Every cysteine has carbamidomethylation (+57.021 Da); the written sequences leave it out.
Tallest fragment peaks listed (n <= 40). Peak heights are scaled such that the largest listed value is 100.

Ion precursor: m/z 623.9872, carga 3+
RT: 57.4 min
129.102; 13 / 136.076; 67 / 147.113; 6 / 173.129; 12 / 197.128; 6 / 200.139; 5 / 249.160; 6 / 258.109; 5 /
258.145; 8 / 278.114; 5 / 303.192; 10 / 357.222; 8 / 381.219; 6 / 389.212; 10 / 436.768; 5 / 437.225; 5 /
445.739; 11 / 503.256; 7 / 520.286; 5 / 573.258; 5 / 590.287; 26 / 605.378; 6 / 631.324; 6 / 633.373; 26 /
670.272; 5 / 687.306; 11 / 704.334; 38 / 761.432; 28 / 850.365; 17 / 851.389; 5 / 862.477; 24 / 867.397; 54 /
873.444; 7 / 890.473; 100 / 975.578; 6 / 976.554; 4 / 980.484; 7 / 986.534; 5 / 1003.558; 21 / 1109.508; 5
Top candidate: SIRYLQEIYNSNNQK
Confidence in the match: high
Formula: C81H128N24O27
Precursor error: +0.9 ppm
Share of listed intensity explained: 90%
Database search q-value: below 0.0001
Taxon: Homo sapiens
Measured neutral mass: 1868.940 Da
Cleavage: one end was not made by the enzyme
Marked peaks:
* 147.113 = y1
* 389.212 = y3
* 503.256 = y4
* 590.287 = y5
* 704.334 = y6
* 867.397 = y7
* 980.484 = y8
* 1109.508 = y9
* 357.222 = b3
* 520.286 = b4
* 633.373 = b5
* 761.432 = b6
* 381.219 = b6²⁺
* 890.473 = b7
* 445.739 = b7²⁺
* 1003.558 = b8
* 129.102 = y1-H2O
* 258.145 = y2-NH3
* 573.258 = y5-NH3
* 687.306 = y6-NH3
* 850.365 = y7-NH3
* 873.444 = b7-NH3
* 437.225 = b7-NH3²⁺
* 986.534 = b8-NH3
* 173.129 = a2
* 605.378 = a5
* 862.477 = a7
* 258.109 = int QE
* 278.114 = int YN
* 136.076 = immonium Y

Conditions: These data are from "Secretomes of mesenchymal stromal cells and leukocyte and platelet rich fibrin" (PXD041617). Origin (species): Homo sapiens. Experimental condition: material: L-PRF conditioned medium; extract: conditioned medium, 3 kDa ultrafiltration. The digesting enzyme was trypsin. Spectra were acquired by HCD fragmentation; the instrument was LTQ Orbitrap Elite.